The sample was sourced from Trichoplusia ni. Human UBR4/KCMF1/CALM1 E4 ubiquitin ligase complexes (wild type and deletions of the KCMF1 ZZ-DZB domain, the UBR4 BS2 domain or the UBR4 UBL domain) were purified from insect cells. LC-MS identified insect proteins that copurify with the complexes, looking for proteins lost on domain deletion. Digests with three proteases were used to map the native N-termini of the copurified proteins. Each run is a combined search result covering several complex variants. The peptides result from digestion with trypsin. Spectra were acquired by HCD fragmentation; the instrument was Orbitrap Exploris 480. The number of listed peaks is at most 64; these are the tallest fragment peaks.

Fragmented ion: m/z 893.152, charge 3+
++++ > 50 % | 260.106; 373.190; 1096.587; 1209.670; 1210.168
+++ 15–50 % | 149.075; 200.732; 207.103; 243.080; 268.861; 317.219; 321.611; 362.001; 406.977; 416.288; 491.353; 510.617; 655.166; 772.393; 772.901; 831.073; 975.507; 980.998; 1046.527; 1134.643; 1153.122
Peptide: MQLLEIIRHPGTSDDTAAAAVAVGLK
ID confidence: 90%
Formula: C116H197N33O37S; Cleavages seen: 7 of 25; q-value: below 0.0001; Source protein: Trifunctional enzyme subunit alpha, mitochondrial (LOC113493488, A0A7E5VG73); Stretches of unproven order: M1-Q2, E5-H9, P10-A20, V21-A22, G24-K26
Identified fragments: y3 +GLK = 317.219 | y4 +V = 416.288 | y22^2 = 1096.587 | y23^2 +L = 1153.122 | y24^2 +L = 1209.670 | b2 +MQ = 260.106 | b3 +L = 373.190 | b9 = 1134.643 | b20^2 = 1046.527 | b2-17 = 243.080 | y24^2 13C = 1210.168